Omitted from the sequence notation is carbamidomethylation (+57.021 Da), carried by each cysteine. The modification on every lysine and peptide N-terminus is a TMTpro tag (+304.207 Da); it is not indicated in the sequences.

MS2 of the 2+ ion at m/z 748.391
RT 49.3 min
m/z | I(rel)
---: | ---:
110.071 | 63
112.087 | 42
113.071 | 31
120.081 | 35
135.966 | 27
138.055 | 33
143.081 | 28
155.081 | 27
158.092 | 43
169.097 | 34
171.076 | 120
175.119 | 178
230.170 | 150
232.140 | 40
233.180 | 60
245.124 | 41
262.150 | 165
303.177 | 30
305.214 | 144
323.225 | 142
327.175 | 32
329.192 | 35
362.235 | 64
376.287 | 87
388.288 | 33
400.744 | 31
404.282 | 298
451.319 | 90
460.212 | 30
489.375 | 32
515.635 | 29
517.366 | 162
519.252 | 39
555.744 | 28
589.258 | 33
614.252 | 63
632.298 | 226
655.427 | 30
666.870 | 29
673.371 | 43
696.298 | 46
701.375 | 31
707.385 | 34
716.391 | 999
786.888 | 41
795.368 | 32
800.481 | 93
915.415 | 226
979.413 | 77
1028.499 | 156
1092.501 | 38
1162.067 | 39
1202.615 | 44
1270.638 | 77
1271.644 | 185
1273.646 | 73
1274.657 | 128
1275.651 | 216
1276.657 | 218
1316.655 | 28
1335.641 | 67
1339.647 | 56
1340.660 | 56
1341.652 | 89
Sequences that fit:
  VLPAN[Deamidated]SM[Oxidation]AESR (prob. 0.98)
Modified residues: deamidation on N5 and oxidation on M7
Chemical formula: C56[13C]7H107N15[15N]2O22S
Matched intensity: 52%
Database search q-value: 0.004
From protein: Plasma membrane calcium-transporting ATPase 4 (ATP2B4, P23634)
Residues: 8-18
Assignments: p-64(2+) (716.391); b1 (404.282); y6-64 (632.298); y9-64 (915.415); y1 (175.119); y2 (262.150); b2 (517.366); y10-64 (1028.499); whole tag (305.214); b5 (800.481); a1 (376.287); y9 (979.413); y6 (696.298); y1-17 (158.092); R-17 immonium (112.087); y2-17 (245.124); y10 (1092.501); a2 (489.375)

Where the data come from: The biological material was derived from Homo sapiens. The digest was prepared with trypsin. Data were collected with HCD fragmentation on Orbitrap Exploris 480.